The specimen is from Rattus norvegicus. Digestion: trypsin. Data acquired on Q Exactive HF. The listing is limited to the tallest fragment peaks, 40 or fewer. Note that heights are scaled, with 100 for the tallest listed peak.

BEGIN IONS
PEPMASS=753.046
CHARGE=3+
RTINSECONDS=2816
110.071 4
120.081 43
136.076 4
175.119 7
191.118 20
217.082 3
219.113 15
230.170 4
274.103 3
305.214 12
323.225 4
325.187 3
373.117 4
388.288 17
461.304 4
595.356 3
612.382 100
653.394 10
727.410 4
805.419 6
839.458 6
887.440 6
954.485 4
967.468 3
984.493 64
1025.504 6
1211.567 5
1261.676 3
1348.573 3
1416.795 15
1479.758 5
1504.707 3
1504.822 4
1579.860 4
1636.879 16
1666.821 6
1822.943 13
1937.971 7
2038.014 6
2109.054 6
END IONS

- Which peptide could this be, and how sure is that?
  - FATDGEGYK[TMTpro]PC[Carbamidomethyl]DPQVIR, very high

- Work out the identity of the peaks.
  * 175.12 = y1+
* 612.38 = y5+
* 727.41 = y6+
* 887.44 = y7+
* 984.49 = y8+
* 1416.80 = y9+
* 1579.86 = y10+
* 1636.88 = y11+
* 1822.94 = y13+
* 1937.97 = y14+
* 219.11 = b2+
* 595.36 = y5-NH3+
* 967.47 = y8-NH3+
* 191.12 = a2+
* 217.08 = internal TD
* 274.10 = internal TDG
* 325.19 = internal PQV
* 373.12 = internal PC[Carbamidomethyl]D
* 653.39 = internal GYK[TMTpro]
* 805.42 = internal K[TMTpro]PC[Carbamidomethyl]D
* 120.08 = F immonium
* 136.08 = Y immonium
* 305.21 = tag ion

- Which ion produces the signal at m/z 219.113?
  The peak at m/z 219.113 is the ion b2+, which here means the first 2 residues (FA), charge 1+.

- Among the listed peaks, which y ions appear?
  y1, y5, y6, y7, y8, y9, y10, y11, y13 and y14.

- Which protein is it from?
  Spectrin beta chain (Sptbn1, A6JQC5), residues 594 to 610.

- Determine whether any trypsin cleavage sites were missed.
  None present.